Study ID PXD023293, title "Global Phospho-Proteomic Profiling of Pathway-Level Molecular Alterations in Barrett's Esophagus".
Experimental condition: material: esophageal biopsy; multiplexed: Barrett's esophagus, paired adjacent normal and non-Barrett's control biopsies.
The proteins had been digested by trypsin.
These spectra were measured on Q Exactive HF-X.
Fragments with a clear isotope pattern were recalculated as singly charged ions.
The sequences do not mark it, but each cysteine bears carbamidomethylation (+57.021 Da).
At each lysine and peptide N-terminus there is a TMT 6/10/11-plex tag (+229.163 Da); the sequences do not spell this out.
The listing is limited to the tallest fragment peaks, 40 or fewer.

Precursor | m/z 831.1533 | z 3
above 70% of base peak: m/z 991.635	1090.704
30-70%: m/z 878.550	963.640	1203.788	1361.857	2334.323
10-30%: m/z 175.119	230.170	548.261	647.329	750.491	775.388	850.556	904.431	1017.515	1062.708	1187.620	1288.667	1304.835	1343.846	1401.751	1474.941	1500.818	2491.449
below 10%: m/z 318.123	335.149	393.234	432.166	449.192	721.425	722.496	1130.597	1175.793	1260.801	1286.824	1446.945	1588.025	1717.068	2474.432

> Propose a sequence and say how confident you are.
YKQIVLTGILEQVVNCR, 99%

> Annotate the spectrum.
175.119: y1; 230.170: tag ion; 318.123: y2-NH3; 335.149: y2; 393.234: b1; 432.166: y3-NH3; 449.192: y3; 548.261: y4; 647.329: y5; 722.496: a2; 750.491: b2; 775.388: y6; 850.556: a3; 878.550: b3; 904.431: y7; 963.640: a4; 991.635: b4; 1017.515: y8; 1062.708: a5; 1090.704: b5; 1130.597: y9; 1175.793: a6; 1187.620: y10; 1203.788: b6; 1286.824: b7-H2O; 1288.667: y11; 1304.835: b7; 1343.846: b8-H2O; 1361.857: b8; 1401.751: y12; 1446.945: a9; 1474.941: b9; 1500.818: y13; 1588.025: b10; 1717.068: b11; 2491.449: prec

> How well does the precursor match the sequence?
Referenced to the computed m/z of 831.1539, the error is -0.7 ppm.

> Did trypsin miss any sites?
Missed after K2; count 1.